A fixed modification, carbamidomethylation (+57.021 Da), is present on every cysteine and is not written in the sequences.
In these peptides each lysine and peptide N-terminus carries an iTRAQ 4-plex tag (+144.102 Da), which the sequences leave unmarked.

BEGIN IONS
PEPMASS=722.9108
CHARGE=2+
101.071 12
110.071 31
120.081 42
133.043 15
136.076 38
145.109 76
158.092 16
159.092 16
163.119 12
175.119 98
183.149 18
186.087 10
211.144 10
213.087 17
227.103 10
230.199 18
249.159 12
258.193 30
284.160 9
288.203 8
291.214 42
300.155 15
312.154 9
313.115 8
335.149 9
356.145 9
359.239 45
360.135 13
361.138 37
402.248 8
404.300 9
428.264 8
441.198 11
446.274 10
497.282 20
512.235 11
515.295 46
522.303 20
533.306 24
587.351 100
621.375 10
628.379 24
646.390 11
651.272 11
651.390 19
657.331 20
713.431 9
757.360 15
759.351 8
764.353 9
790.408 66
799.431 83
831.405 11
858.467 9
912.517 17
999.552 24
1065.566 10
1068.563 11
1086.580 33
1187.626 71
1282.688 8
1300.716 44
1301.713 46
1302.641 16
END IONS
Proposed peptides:
1. LTSSLPDVEALR: very strong
Mass error: +1.1 ppm
Intensity explained: 55%
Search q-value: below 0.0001
Protein: Probable E3 ubiquitin-protein ligase HERC4 (Herc4, Q6PAV2)
Residues: 494-505
Taxon: Mus musculus
Measured neutral mass: 1443.807 Da
Order taken from the database: P6-D7, V8-E9
Assigned peaks: y1 +R (175.119), y2 +L (288.203), y5 +VEA (587.351), y7 +PD (799.431), y8 +L (912.517), y9 +S (999.552), y11 +TS (1187.626), b1 +L (258.193), b2 +T (359.239), b3 +S (446.274), b4 +S (533.306), b5 +L (646.390), b7 +PD (858.467), b9 +VE (1086.580), y1-NH3 (158.092), b3-H2O (428.264), b4-H2O (515.295), b5-H2O (628.379), b9-H2O (1068.563), a1 (230.199), internal-LP-CO (183.149), internal-LP (211.144), internal-PD (213.087), internal-VEA (300.155), internal-PDV (312.154), internal-PDVE (441.198), internal-PDVEA (512.235), intact tag (145.109)

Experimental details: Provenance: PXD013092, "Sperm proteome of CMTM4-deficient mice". organism=Mus musculus. Conditions of this sample: material: sperm; itraq mix: Cmtm4 knockout and wild type. For digestion, trypsin was used. Which instrument? Q Exactive.